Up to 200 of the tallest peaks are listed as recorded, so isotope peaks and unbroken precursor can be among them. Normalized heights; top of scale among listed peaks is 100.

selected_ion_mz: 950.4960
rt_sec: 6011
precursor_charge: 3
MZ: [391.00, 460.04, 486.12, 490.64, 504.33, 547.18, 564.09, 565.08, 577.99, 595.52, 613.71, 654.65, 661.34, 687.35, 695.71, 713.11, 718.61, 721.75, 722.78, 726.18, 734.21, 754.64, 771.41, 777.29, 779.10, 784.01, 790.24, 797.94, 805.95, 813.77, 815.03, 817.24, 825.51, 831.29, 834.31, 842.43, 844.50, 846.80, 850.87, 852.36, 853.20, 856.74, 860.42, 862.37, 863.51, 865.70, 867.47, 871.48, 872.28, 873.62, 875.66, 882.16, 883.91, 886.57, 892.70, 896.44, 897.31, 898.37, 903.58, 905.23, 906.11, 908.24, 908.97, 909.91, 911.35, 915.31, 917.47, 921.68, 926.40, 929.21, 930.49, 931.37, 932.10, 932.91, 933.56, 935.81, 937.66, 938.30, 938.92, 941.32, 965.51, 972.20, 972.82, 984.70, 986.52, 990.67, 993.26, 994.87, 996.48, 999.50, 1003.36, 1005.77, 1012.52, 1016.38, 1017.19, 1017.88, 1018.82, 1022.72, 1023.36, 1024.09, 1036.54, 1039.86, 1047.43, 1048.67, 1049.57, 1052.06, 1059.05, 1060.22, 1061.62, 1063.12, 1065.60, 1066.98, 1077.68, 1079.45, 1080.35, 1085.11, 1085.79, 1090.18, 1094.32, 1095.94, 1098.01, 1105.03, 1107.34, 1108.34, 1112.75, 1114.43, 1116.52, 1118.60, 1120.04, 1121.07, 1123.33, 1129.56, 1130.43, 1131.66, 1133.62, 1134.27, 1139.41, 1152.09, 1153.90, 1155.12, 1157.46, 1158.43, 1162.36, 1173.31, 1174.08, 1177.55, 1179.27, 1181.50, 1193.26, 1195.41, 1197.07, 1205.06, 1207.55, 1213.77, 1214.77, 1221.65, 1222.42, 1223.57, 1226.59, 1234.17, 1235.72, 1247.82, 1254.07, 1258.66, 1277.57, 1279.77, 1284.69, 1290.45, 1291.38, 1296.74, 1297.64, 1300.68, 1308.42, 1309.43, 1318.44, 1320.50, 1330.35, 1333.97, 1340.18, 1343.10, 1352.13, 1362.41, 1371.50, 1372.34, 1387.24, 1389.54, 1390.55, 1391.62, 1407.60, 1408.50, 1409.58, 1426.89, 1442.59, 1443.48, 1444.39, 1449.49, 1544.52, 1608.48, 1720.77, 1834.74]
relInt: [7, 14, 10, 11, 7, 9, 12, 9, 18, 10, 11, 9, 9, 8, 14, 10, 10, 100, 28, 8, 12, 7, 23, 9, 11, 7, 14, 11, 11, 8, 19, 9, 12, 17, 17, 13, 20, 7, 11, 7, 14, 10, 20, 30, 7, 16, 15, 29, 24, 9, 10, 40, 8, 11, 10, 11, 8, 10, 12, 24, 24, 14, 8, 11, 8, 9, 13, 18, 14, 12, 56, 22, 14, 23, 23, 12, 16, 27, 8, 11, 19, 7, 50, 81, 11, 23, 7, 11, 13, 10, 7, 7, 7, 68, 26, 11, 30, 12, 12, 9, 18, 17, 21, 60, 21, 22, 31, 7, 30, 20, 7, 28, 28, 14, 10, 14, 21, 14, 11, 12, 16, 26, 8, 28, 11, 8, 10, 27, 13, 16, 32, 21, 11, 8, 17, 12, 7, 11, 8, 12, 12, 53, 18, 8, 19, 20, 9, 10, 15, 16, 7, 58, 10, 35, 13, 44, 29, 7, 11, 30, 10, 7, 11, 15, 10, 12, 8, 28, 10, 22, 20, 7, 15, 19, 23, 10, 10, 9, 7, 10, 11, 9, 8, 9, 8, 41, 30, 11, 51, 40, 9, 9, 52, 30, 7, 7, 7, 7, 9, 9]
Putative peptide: GLYGINEDVFLSVPCILGQNGISDVVK
Estimated probability: 0.90
Mods: none; Calculated monoisotopic mass: 2848.4681 Da; Matched intensity: 23%; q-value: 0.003; Measured neutral mass: 2848.466 Da; Order taken from the database: G1-L2, V9-F10, P14-I16, G18-Q19, G21-I22, D24-V26
What each peak is: b4 at 391.00, y4 at 460.04, b5-H2O at 486.12, b5 at 504.33, y5 at 547.18, y14(2+) at 721.75, y15(2+) at 771.41, y16(2+) at 815.03, y8 at 831.29, b8 at 862.37, b8 iso1 at 863.51, y17(2+) at 871.48, b17(2+) at 917.47, y10 at 1016.38, y10 iso1 at 1017.19, y20(2+) at 1052.06, b20(2+) at 1066.98, b10 at 1108.34, y21(2+) at 1116.52, y11 at 1129.56, y11 iso1 at 1130.43, b22(2+) at 1152.09, b11 at 1221.65, y24(2+) at 1258.66, b12 at 1308.42, y25(2+) at 1340.18, b26(2+) at 1352.13, b13 at 1407.60, b13 iso1 at 1408.50, y14 at 1442.59, y14 iso1 at 1443.48, b16 at 1720.77

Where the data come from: The peptides result from digestion with trypsin. How were the ions fragmented? By CID. MS2 resolution: low (0.5 m/z tolerance).